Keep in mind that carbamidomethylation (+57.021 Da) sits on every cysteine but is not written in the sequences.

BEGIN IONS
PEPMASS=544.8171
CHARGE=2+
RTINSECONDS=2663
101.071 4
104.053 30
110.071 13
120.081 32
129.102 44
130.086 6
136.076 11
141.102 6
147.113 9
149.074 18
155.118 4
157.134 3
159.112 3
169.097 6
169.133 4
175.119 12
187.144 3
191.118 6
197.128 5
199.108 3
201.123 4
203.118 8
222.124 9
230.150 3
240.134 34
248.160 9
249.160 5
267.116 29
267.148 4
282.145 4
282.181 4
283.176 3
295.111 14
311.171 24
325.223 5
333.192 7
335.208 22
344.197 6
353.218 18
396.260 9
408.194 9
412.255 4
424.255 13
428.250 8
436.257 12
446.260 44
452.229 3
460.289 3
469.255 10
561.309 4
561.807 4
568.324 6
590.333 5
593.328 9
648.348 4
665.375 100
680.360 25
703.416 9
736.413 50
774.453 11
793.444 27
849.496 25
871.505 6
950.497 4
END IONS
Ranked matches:
  (pyro)-QKIAPVFFR 0.99
PTMs: cyclisation to pyroglutamate on the N-terminus
Elemental formula: C54H81N13O11
Calculated mass: 1087.6179 Da
Cleavages seen: 6 of 8
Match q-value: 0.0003
Precursor neutral mass: 1087.620 Da
Residues the ladder does not order: Q1-K2
Assigned peaks: 665.375 y5, 736.413 y6, 240.134 b2, 120.081 immonium F, 849.496 y7, 335.208 b3-H2O, 353.218 b3, 424.255 b4, 175.119 y1, 469.255 y3, 222.124 b2-H2O, 396.260 a4, 333.192 y5++, 169.097 AP internal, 344.197 PVF internal, 568.324 y4, 141.102 AP-CO internal, 325.223 a3, 197.128 PV internal, 101.071 immonium Q, 648.348 y5-NH3, 282.181 IAP internal, 169.133 PV-CO internal, 452.229 y3-NH3
Apparently also in the isolation window: M(ox)FLSFPTTK (2+, m/z 544.28): 147.113 y1, 248.160 y2, 295.111 b2, 408.194 b3, 446.260 y4, 593.328 y5, 680.360 y6, 793.444 y7

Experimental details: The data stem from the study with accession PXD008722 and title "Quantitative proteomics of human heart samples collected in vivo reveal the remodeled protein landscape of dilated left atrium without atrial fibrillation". Taxonomy: Homo sapiens. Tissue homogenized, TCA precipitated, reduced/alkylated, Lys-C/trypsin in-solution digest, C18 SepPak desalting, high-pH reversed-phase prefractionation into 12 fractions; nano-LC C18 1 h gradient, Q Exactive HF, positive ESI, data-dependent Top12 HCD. The sample: material: right atrium biopsy; clinical group: mitral valve regurgitation; fraction: 6. The digest was prepared with trypsin. The fragments were produced by HCD.